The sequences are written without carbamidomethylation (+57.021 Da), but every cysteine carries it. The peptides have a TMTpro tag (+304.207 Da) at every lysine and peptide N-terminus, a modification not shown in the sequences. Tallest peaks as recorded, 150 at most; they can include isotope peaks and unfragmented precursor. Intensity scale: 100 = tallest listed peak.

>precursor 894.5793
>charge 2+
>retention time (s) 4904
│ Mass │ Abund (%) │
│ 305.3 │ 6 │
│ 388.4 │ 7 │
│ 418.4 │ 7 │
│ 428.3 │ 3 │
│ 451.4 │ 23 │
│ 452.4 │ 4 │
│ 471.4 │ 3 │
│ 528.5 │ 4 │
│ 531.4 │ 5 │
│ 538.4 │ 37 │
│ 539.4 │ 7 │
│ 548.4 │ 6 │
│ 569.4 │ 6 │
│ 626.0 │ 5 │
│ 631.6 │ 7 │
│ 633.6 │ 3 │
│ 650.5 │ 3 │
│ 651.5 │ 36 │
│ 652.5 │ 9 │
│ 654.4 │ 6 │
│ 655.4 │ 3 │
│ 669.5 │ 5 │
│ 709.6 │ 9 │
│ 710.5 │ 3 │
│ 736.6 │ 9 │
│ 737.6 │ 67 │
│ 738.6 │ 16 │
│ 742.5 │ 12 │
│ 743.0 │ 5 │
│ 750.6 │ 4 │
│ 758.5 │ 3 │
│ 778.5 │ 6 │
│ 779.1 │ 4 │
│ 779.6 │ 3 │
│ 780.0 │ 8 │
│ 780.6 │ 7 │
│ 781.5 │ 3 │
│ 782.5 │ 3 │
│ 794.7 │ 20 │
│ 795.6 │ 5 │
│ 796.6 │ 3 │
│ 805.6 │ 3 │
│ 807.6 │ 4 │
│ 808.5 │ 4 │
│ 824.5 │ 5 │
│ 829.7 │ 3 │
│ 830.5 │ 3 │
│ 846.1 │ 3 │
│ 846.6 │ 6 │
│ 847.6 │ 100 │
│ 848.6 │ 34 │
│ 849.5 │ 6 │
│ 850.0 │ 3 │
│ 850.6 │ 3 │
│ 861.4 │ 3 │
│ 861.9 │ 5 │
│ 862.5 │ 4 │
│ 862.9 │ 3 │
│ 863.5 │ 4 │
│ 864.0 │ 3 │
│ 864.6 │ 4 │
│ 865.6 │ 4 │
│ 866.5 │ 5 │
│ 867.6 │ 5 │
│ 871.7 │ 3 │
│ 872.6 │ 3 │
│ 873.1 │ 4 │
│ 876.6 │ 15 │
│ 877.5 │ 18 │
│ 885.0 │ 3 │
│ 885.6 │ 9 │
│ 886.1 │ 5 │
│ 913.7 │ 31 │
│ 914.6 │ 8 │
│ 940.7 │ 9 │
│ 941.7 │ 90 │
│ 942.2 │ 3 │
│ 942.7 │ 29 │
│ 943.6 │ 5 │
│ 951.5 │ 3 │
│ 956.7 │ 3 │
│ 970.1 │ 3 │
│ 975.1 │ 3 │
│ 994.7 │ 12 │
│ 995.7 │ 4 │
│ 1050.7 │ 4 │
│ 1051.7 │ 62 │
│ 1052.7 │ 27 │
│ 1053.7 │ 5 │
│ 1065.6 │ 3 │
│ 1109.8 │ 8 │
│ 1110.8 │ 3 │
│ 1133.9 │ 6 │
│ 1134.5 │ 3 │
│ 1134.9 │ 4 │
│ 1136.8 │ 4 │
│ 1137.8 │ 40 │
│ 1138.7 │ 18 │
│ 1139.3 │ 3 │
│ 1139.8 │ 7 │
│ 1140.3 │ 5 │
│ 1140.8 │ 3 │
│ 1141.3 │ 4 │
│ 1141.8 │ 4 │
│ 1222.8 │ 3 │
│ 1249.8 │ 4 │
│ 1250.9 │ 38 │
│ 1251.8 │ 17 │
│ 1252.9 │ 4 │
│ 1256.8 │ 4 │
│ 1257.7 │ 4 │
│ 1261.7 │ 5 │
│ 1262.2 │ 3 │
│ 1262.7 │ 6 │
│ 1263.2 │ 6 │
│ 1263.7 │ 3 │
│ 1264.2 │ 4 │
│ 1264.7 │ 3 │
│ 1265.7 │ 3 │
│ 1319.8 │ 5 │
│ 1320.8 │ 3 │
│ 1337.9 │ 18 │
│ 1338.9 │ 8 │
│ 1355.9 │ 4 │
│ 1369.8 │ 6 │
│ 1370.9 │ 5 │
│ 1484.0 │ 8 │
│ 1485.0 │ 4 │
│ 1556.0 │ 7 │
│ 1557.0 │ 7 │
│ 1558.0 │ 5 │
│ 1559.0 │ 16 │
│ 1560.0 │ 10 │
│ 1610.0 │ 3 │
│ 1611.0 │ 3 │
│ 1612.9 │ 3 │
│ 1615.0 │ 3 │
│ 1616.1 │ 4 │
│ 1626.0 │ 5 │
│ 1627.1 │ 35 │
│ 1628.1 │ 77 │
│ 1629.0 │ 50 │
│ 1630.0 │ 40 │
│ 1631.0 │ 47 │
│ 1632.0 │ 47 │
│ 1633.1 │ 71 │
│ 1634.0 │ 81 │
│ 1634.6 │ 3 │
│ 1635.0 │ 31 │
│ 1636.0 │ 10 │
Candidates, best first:
- KGFPVLSK (confidence 99%)
Formula: C66[13C]21H145N13[15N]6O19
Theoretical neutral mass: 1787.1491 Da
Precursor mass error: -2.8 ppm
Bond coverage: 7 of 7
Protein's organism: Homo sapiens
Observed mass: 1787.144 Da
Order taken from the database: none
Identified fragments: 451.4 y1 | 538.4 y2 | 651.5 y3 | 750.6 y4 | 847.6 y5 | 994.7 y6 | 1051.7 y7 | 737.6 b1 | 794.7 b2 | 941.7 b3 | 1137.8 b5 | 1250.9 b6 | 1337.9 b7 | 829.7 y5-H2O | 1319.8 b7-H2O | 709.6 a1 | 913.7 a3 | 1109.8 a5 | 885.6 prec-H2O^2 | 452.4 y1+i | 539.4 y2+i | 652.5 y3+i | 738.6 b1+i | 795.6 b2+i | 848.6 y5+i | 995.7 y6+i | 1052.7 y7+i | 1138.7 b5+i | 1251.8 b6+i | 1338.9 b7+i

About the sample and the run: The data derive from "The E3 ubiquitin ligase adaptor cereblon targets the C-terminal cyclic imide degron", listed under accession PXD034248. Sampled organism(s): Homo sapiens. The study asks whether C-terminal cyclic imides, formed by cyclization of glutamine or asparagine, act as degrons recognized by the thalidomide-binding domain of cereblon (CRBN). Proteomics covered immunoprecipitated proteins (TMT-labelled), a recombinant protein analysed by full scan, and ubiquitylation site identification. The proteins were cleaved with trypsin. MS/MS fragmentation: CID. Low-resolution MS/MS; allow 0.5 m/z on fragment masses.